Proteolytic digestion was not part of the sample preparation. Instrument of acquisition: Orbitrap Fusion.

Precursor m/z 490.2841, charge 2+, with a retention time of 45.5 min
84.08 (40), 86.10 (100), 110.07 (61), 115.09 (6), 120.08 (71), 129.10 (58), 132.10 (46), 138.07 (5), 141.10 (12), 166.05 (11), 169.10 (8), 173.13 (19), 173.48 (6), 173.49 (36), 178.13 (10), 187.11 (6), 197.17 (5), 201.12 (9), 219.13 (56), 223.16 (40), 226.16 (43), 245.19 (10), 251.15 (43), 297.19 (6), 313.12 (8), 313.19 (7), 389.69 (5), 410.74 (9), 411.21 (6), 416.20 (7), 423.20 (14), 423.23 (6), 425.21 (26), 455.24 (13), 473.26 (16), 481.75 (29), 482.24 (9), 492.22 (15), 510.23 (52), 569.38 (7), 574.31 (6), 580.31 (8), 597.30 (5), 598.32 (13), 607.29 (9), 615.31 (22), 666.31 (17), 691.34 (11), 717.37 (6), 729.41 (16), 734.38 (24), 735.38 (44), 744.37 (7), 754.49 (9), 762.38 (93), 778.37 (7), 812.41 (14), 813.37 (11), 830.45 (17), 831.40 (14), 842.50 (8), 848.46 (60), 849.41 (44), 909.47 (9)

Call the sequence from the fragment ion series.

Charge 2+ and m/z 490.2841 put the neutral mass of the precursor at 978.554 Da.

From a start of water plus a proton (19.018), the y ions read from the C-terminal end:
y1 132.10: +113.08 = L/I
y2 245.19: +113.09 = L/I
y? 729.41: +484.22 = a stretch of undetermined residues
y? 842.50: +113.09 = L/I
Between the last y ion and the whole peptide (MH+): 137.06 = H

b-ion series, N-terminus onward, starting at 1.007 (a proton):
b2 251.15: +250.14 = a gap, perhaps H + L/I
b4 423.20: +172.05 = a gap, perhaps D + G
b5 510.23: +87.03 = S
b6 607.29: +97.06 = P
b7 735.38: +128.09 = K
b8 848.46: +113.08 = L/I
From the last b ion to the whole peptide (MH+, less water): 113.09 = L/I

Putting the steps together: HL<gap 172.05>SPKLL. This is not a full sequence. L stands for leucine or isoleucine, which have the same mass.

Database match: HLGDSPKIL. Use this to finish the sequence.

- GD: calculated 172.048, observed 172.05
The peptide's calculated mass is 978.550 Da.

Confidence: 0.99
Peak annotations:
84.08,imm(K-NH3)
86.10,imm(L/I)
110.07,imm(H)
132.10,y1
223.16,a2
245.19,y2
251.15,b2
313.19,SPK internal
423.20,b4
482.24,a5
492.22,b5-H2O
510.23,b5
607.29,b6
717.37,b7-H2O
729.41,y7
735.38,b7
830.45,b8-H2O
842.50,y8
848.46,b8